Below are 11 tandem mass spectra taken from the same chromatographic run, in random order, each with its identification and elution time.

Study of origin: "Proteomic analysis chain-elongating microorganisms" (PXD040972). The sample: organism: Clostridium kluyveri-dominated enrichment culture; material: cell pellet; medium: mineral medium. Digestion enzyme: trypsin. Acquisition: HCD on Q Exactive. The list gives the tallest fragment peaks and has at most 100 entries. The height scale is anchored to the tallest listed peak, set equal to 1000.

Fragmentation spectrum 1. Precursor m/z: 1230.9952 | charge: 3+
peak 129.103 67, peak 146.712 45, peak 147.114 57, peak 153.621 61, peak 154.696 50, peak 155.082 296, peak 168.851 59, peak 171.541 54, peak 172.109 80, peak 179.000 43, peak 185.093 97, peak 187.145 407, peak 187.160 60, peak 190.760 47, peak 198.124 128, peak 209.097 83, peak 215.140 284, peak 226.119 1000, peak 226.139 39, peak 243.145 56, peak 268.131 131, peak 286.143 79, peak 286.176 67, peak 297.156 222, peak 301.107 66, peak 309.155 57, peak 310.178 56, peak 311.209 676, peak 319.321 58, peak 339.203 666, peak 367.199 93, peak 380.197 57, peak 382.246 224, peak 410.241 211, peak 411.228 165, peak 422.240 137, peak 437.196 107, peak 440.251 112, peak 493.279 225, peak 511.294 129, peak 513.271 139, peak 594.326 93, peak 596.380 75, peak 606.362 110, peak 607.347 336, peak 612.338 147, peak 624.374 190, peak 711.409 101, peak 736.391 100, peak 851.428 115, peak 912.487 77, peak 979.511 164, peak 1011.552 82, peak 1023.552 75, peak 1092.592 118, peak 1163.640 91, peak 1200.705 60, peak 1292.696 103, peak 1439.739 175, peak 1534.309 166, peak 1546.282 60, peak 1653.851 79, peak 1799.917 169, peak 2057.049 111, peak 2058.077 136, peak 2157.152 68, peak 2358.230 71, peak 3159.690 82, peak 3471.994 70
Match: TIAPGAIPSTVGAVVSNVGTVFNVFEALKDEPVTYK
Certainty: 0.99
Fragment ions:
mz,ion
129.103,y1-H2O+
147.114,y1+
187.145,a2+
215.140,b2+
226.119,internal APG
268.131,internal PST-H2O
286.143,internal PST
286.176,b3+
297.156,internal APGA
310.178,y2+
339.203,internal IAPG
411.228,y3+
422.240,b5-H2O+
440.251,b5+
493.279,b6-H2O+
511.294,b6+
513.271,internal PSTVGA
596.380,a7+
606.362,b7-H2O+
607.347,y5+
624.374,b7+
736.391,y6+
851.428,y7+
979.511,y8+
1092.592,y9+
1163.640,y10+
1292.696,y11+
1439.739,y12+
1534.309,y29++
1799.917,y15+
2057.049,y18+
Recorded at 139.3 min

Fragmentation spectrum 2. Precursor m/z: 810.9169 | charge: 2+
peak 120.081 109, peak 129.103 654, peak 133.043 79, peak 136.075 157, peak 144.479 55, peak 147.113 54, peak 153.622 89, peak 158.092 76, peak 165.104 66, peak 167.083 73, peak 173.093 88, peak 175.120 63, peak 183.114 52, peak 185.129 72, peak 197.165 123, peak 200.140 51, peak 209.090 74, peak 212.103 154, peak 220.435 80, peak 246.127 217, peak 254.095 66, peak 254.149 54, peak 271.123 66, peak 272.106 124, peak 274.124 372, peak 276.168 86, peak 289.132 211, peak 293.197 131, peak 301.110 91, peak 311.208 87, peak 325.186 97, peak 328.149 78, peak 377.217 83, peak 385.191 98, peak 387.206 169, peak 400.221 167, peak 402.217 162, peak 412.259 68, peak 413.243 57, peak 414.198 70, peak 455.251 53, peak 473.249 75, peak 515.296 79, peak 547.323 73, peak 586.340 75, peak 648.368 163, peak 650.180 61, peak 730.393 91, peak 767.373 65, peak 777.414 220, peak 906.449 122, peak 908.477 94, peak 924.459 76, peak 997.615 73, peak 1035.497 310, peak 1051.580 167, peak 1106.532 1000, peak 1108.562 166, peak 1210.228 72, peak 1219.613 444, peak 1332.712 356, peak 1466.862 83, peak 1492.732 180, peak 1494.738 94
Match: KC[Carbamidomethyl]LIAEEETGLTTR
Certainty: 0.99
Fragment ions:
mz,ion
133.043,imm C(cam)
158.092,y1-NH3+
175.120,y1+
185.129,internal IA
246.127,internal C[Carbamidomethyl]L-CO
271.123,b2-H2O+
272.106,b2-NH3+
274.124,internal C[Carbamidomethyl]L
276.168,y2+
289.132,b2+
377.217,y3+
385.191,b3-NH3+
387.206,internal C[Carbamidomethyl]LI
402.217,b3+
414.198,b7-NH3++
515.296,b4+
547.323,y5+
586.340,b5+
648.368,y6+
777.414,y7+
906.449,y8+
1035.497,y9+
1106.532,y10+
1219.613,y11+
1332.712,y12+
1492.732,y13+
Recorded at 52.3 min

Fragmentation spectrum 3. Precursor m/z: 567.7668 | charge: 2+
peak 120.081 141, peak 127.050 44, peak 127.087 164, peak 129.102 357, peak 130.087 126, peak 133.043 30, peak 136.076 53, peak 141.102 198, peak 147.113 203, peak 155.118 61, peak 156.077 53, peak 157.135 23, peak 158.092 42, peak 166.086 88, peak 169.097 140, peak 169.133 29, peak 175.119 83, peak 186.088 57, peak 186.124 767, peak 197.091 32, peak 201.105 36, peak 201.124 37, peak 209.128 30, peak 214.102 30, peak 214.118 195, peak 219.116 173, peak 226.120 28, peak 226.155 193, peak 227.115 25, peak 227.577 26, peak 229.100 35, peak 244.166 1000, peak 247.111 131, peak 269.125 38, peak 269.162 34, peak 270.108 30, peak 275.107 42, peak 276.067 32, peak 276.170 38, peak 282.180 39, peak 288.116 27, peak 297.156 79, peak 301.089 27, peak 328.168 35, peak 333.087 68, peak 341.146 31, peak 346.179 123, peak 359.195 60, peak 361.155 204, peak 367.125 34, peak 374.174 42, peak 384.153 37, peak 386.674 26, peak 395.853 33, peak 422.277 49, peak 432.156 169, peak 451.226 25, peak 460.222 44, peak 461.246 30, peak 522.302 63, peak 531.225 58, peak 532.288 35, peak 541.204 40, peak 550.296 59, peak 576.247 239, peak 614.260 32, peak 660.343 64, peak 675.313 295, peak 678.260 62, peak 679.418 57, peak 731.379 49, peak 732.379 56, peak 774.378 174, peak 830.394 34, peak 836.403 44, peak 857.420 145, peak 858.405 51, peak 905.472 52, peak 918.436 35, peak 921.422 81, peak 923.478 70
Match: NVM[Oxidation]VVGC[Carbamidomethyl]DPK
Certainty: 0.99
Fragment ions:
mz,ion
129.102,y1-H2O+
130.087,y1-NH3+
133.043,imm C(cam)
147.113,y1+
186.124,a2+
197.091,b2-NH3+
214.118,b2+
219.116,internal VM[Oxidation]-CO
226.155,y2-H2O+
244.166,y2+
247.111,internal VM[Oxidation]
276.067,internal C[Carbamidomethyl]D
297.156,b3-CH4SO+
333.087,internal GC[Carbamidomethyl]D
346.179,internal VM[Oxidation]V
359.195,y3+
361.155,b3+
432.156,internal VGC[Carbamidomethyl]D
460.222,b4+
576.247,y5+
675.313,y6+
774.378,y7+
857.420,y8-CH4SO+
921.422,y8+
Recorded at 20.8 min

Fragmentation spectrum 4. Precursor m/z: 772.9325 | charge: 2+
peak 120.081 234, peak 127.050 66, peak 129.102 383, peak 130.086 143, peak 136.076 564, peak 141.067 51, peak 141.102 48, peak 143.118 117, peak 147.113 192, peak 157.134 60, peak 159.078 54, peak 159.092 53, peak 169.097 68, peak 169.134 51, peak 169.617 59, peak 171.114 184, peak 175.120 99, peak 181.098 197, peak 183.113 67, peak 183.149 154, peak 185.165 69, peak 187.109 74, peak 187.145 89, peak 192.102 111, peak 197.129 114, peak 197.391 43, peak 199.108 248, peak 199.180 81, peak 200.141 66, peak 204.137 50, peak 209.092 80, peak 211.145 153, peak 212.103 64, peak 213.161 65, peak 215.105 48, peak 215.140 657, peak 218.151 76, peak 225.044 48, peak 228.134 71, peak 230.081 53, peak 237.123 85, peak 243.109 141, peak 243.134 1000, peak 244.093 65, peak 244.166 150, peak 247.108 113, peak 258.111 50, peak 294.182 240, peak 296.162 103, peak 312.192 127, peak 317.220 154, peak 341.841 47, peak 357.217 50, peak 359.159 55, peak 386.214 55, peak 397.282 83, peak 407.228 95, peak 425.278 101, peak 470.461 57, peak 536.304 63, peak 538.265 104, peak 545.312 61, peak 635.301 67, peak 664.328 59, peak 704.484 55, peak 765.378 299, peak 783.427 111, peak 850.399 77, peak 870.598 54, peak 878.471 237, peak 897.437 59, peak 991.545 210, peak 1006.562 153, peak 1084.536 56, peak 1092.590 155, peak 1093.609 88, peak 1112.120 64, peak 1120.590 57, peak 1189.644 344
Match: LEIPTIITEQYPK
Certainty: 0.99
Fragment ions:
mz,ion
129.102,y1-H2O+
130.086,y1-NH3+
136.076,imm Y
147.113,y1+
171.114,internal PT-CO
181.098,internal PT-H2O
183.149,internal IP-CO
199.108,internal PT
211.145,internal IP
215.140,a2+
243.134,b2+
244.166,y2+
294.182,internal IPT-H2O
312.192,internal IPT
359.159,internal TEQ
407.228,y3+
425.278,internal IPTI
536.304,b5-H2O+
664.328,y5+
765.378,y6+
878.471,y7+
991.545,y8+
1092.590,y9+
1189.644,y10+
Recorded at 101.0 min

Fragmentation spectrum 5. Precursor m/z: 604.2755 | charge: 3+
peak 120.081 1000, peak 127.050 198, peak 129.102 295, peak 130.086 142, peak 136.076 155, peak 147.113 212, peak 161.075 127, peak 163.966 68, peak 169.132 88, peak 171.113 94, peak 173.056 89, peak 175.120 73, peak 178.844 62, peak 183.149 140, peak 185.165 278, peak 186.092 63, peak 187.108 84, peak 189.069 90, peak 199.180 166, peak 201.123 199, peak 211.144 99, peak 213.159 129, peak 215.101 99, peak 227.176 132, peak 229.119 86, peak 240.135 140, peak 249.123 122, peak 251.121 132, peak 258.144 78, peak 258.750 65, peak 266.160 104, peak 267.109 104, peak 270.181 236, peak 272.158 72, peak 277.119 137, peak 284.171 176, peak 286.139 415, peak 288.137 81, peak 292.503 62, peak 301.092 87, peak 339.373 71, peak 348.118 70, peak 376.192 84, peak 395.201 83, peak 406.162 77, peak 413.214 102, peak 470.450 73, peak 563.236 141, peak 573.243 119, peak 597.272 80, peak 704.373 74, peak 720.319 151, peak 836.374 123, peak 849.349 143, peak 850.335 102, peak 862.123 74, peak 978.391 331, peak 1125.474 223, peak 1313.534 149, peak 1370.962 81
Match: GDILVGMFEEFC[Carbamidomethyl]EHK
Certainty: 0.99
Fragment ions:
mz,ion
120.081,imm F
129.102,y1-H2O+
130.086,y1-NH3+
147.113,y1+
161.075,internal GM-CO
173.056,b2+
185.165,internal LV-CO
189.069,internal GM
199.180,internal IL-CO
201.123,internal DI-CO
213.159,internal LV
227.176,internal IL
229.119,internal DI
249.123,internal FE-CO
258.144,a3+
266.160,y2-H2O+
267.109,internal EH
270.181,internal LVG
277.119,internal FE
284.171,y2+
286.139,b3+
288.137,internal VGM
395.201,y3-H2O+
406.162,internal FEE
413.214,y3+
563.236,y8++
573.243,y4+
720.319,y5+
849.349,y6+
978.391,y7+
1125.474,y8+
1313.534,y10+
Recorded at 114.6 min

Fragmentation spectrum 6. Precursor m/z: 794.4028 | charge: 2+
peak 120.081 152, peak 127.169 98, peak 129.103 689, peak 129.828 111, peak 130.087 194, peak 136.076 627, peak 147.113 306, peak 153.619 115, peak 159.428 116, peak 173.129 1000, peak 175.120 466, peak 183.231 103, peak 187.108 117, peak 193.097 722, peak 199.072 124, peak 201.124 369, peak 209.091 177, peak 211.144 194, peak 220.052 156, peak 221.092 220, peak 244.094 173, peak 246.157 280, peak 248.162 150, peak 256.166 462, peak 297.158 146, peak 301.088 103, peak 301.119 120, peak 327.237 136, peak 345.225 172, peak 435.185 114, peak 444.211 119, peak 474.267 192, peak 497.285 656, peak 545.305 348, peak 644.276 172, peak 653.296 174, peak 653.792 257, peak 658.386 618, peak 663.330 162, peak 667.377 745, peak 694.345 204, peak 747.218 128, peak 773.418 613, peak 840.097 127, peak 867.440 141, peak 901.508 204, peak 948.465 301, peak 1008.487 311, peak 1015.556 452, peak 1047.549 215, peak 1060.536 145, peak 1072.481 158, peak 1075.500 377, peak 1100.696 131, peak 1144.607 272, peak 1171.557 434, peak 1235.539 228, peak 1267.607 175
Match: SLNEENKDLAEVAR
Certainty: 0.99
Fragment ions:
mz,ion
173.129,a2+
175.120,y1+
201.124,b2+
246.157,y2+
297.158,b3-H2O+
345.225,y3+
444.211,b4+
474.267,y4+
545.305,y5+
658.386,y6+
694.345,y12++
773.418,y7+
901.508,y8+
1015.556,y9+
1144.607,y10+
Recorded at 42.2 min

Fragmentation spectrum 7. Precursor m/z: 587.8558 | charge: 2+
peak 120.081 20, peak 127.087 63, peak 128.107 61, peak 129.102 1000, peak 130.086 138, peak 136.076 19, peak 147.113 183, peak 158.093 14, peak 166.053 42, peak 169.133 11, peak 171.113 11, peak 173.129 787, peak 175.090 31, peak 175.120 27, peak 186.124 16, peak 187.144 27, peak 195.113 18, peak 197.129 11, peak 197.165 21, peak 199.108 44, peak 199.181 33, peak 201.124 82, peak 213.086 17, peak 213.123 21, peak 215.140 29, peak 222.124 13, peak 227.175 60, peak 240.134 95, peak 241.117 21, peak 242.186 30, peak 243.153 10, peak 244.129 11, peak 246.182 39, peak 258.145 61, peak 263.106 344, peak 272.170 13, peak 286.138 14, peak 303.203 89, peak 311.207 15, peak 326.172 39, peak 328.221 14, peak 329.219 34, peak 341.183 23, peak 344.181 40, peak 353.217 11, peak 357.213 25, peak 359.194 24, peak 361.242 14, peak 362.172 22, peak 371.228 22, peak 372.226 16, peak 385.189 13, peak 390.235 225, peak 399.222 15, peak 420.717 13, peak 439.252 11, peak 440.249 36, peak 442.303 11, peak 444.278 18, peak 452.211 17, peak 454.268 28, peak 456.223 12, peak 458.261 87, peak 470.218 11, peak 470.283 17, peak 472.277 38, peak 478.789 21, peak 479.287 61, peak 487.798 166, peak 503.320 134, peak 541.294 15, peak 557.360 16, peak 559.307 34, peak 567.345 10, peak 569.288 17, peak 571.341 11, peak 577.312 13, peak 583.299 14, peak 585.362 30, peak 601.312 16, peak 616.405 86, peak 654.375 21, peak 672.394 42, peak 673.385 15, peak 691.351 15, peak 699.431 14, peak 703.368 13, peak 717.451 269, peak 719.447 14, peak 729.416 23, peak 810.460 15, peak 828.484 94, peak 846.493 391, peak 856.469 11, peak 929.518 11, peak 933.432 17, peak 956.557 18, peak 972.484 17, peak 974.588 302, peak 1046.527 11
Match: SIKETIISGVK
Certainty: 0.99
Fragment ions:
mz,ion
129.102,y1-H2O+
130.086,y1-NH3+
147.113,y1+
173.129,a2+
187.144,internal TI-CO
197.129,internal TI-H2O
199.181,internal II-CO
201.124,b2+
215.140,internal TI
227.175,internal II
240.134,internal KE-H2O
242.186,internal IK
244.129,internal SGV
246.182,y2+
258.145,internal KE
303.203,y3+
311.207,b3-H2O+
326.172,internal ETI-H2O
328.221,internal TII
329.219,b3+
341.183,internal KET-H2O
344.181,internal ETI
353.217,internal IKE-H2O
357.213,internal ISGV
359.194,internal KET
371.228,internal IKE
372.226,y4-H2O+
390.235,y4+
440.249,b4-H2O+
458.261,b4+
472.277,internal IKET
478.789,y9-H2O++
479.287,y9-NH3++
487.798,y9++
503.320,y5+
541.294,b5-H2O+
559.307,b5+
616.405,y6+
672.394,b6+
717.451,y7+
828.484,y8-H2O+
846.493,y8+
974.588,y9+
Recorded at 40.3 min

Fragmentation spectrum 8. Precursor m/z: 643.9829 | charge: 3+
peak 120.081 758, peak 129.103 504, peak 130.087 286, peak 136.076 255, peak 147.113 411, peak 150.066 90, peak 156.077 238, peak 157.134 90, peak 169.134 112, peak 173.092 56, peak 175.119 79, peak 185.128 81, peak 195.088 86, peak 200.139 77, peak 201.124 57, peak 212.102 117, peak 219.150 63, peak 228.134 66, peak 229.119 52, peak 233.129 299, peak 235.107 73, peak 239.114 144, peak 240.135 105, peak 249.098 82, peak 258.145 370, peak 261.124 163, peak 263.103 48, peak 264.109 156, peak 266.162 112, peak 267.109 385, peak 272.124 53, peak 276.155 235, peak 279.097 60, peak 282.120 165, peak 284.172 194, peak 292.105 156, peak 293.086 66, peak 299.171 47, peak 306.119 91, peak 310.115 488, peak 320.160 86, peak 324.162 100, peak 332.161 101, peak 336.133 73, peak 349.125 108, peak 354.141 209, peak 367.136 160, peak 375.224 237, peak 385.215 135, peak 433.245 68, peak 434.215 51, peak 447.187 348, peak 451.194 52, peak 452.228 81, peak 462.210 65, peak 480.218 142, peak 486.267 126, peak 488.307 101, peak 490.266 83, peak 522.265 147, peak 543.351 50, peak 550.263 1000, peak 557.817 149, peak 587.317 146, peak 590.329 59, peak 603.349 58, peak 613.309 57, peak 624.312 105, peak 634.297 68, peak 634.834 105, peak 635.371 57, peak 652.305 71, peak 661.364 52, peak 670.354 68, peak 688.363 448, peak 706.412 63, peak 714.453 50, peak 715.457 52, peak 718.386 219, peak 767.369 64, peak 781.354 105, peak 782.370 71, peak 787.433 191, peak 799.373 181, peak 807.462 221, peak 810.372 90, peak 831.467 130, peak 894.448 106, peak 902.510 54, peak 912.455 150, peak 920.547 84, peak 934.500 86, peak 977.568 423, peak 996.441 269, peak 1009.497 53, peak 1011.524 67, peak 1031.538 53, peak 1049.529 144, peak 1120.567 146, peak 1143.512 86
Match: HESPVPYADFVTTTTHK
Certainty: 0.99
Fragment ions:
mz,ion
120.081,imm F
129.103,y1-H2O+
130.087,y1-NH3+
136.076,imm Y
147.113,y1+
239.114,a2+
249.098,b2-H2O+
266.162,y2-H2O+
267.109,b2+
284.172,y2+
324.162,b6++
332.161,internal PYA
336.133,b3-H2O+
354.141,b3+
385.215,y3+
447.187,internal PYAD
451.194,b4+
486.267,y4+
522.265,a5+
550.263,b5+
587.317,y5+
670.354,y6-H2O+
688.363,y6+
787.433,y7+
810.372,b7+
934.500,y8+
996.441,b9+
1049.529,y9+
1120.567,y10+
1143.512,b10+
Recorded at 62.9 min

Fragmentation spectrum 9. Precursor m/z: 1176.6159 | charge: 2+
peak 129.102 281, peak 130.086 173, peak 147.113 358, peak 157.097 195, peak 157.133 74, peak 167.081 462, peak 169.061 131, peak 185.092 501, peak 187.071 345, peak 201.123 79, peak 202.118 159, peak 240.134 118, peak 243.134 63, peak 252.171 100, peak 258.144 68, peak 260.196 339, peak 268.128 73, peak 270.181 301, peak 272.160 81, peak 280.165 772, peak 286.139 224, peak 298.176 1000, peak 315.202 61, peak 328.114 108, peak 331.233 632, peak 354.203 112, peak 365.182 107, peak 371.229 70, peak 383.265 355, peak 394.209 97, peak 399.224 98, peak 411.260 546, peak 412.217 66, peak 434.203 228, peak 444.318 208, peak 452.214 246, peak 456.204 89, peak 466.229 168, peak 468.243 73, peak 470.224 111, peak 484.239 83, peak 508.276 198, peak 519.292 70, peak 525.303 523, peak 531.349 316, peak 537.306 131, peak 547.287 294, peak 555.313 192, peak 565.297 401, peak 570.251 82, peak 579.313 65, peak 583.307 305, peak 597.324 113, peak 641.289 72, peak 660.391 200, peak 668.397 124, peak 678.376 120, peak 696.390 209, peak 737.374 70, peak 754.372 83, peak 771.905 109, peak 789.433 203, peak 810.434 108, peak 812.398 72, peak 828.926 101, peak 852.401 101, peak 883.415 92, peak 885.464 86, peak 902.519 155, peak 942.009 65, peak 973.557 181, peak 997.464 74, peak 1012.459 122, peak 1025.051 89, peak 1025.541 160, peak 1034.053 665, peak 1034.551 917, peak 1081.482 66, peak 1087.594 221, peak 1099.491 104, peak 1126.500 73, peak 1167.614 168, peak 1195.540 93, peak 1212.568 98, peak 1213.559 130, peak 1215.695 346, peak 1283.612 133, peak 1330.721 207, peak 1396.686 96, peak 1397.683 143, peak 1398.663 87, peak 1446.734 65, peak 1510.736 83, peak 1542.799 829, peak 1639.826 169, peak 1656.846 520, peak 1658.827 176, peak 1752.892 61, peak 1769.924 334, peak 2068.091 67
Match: EGVPSIINPDDKNALEESIALK
Certainty: 0.99
Fragment ions:
mz,ion
129.102,y1-H2O+
130.086,y1-NH3+
147.113,y1+
157.097,internal GV
167.081,internal PS-H2O
169.061,b2-H2O+
185.092,internal PS
187.071,b2+
201.123,internal SI
243.134,internal LE
258.144,a3+
260.196,y2+
268.128,b3-H2O+
272.160,internal SIA
280.165,internal PSI-H2O
286.139,b3+
298.176,internal PSI
328.114,internal PDD
331.233,y3+
365.182,b4-H2O+
411.260,internal PSII
444.318,y4+
452.214,b5-H2O+
470.224,b5+
525.303,internal PSIIN
531.349,y5+
555.313,a6+
565.297,b6-H2O+
570.251,internal PDDKN
583.307,b6+
641.289,internal PDDKNA
660.391,y6+
668.397,a7+
678.376,b7-H2O+
696.390,b7+
771.905,y14++
789.433,y7+
810.434,b8+
828.926,y15++
885.464,y16++
902.519,y8+
942.009,y17++
973.557,y9+
1025.051,y19-H2O++
1025.541,y19-NH3++
1034.053,y19++
1034.551,y19++ iso1
1087.594,y10+
1167.614,precursor-H2O++
1215.695,y11+
1330.721,y12+
1542.799,y14+
1639.826,y15-NH3+
1656.846,y15+
1752.892,y16-NH3+
1769.924,y16+
Recorded at 102.7 min

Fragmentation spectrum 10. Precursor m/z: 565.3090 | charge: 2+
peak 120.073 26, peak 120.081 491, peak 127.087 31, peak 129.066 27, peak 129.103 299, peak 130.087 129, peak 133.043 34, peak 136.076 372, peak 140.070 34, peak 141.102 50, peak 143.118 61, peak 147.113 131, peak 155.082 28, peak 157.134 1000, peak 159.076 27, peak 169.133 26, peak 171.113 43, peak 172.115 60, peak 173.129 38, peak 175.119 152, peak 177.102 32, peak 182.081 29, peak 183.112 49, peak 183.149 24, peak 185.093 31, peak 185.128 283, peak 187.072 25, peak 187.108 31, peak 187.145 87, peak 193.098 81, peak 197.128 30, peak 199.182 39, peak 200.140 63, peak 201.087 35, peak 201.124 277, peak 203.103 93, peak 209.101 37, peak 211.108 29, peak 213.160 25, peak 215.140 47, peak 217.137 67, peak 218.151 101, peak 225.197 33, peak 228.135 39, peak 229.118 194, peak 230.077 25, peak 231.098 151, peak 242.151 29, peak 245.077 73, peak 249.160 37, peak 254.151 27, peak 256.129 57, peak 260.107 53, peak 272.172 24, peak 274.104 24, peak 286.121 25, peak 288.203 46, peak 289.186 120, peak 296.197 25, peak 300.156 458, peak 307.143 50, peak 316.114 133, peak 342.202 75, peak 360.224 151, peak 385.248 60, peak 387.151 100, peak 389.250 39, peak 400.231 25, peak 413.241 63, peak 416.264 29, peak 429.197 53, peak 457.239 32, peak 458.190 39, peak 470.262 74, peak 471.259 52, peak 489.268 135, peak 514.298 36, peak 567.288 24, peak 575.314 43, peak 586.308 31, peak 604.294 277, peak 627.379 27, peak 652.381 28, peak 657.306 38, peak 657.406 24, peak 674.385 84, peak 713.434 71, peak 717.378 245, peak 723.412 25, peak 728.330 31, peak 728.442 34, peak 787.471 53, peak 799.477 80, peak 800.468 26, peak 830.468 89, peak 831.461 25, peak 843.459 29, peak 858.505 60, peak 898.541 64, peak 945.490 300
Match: AIDLIDEAAAK
Certainty: 0.99
Fragment ions:
mz,ion
129.103,y1-H2O+
130.087,y1-NH3+
147.113,y1+
157.134,a2+
185.128,b2+
200.140,y2-H2O+
201.087,internal EA
201.124,y2-NH3+
218.151,y2+
229.118,internal ID
245.077,internal DE
289.186,y3+
300.156,b3+
316.114,internal DEA
342.202,internal IDL
360.224,y4+
387.151,internal DEAA
413.241,b4+
429.197,internal IDEA
471.259,y5-H2O+
489.268,y5+
604.294,y6+
717.378,y7+
830.468,y8+
945.490,y9+
Recorded at 62.5 min

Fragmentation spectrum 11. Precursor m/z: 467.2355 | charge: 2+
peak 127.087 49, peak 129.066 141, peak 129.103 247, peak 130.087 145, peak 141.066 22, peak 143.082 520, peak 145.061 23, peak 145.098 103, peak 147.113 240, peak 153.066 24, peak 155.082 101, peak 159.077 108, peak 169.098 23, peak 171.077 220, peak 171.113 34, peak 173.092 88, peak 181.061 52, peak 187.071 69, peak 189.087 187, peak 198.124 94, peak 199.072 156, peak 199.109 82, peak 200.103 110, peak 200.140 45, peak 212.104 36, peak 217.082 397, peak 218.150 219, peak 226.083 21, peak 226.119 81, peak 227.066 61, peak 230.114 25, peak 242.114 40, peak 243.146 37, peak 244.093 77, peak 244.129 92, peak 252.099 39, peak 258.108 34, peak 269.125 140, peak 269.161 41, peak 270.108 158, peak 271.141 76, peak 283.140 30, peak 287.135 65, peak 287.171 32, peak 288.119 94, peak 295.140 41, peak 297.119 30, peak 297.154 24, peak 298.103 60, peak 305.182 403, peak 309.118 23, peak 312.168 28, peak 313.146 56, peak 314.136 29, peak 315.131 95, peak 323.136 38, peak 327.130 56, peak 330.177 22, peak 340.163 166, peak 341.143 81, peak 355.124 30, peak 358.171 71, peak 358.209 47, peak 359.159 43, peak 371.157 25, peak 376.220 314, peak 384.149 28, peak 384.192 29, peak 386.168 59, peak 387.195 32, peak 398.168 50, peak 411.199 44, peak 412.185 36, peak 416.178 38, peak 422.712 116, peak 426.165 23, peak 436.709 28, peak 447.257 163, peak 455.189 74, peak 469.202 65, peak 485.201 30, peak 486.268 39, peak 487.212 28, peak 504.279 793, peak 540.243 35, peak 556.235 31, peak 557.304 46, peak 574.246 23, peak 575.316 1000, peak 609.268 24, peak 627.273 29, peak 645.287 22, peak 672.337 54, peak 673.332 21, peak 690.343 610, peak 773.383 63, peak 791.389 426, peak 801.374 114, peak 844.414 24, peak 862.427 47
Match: AATDAGAASAK
Certainty: 0.99
Fragment ions:
mz,ion
129.066,internal AG
129.103,y1-H2O+
130.087,y1-NH3+
141.066,internal AS-H2O
143.082,b2+
145.098,internal AT-CO
147.113,y1+
155.082,internal AT-H2O
159.077,internal AS
173.092,internal AT
187.071,internal DA
189.087,internal TD-CO
199.072,internal TD-H2O
200.103,internal AGA
200.140,y2-H2O+
212.104,internal AAS-H2O
217.082,internal TD
218.150,y2+
226.119,b3-H2O+
230.114,internal AAS
244.093,internal DAG
244.129,b3+
270.108,internal ATD-H2O
271.141,internal AGAA
287.135,internal GAAS
287.171,y3-H2O+
288.119,internal ATD
305.182,y3+
315.131,internal DAGA
341.143,b4-H2O+
358.209,y4-H2O+
359.159,b4+
376.220,y4+
387.195,y9-H2O++
412.185,b5-H2O+
422.712,y10-H2O++
447.257,y5+
469.202,b6-H2O+
486.268,y6-H2O+
487.212,b6+
504.279,y6+
540.243,b7-H2O+
557.304,y7-H2O+
575.316,y7+
672.337,y8-H2O+
690.343,y8+
773.383,y9-H2O+
791.389,y9+
844.414,y10-H2O+
862.427,y10+
Recorded at 2.1 min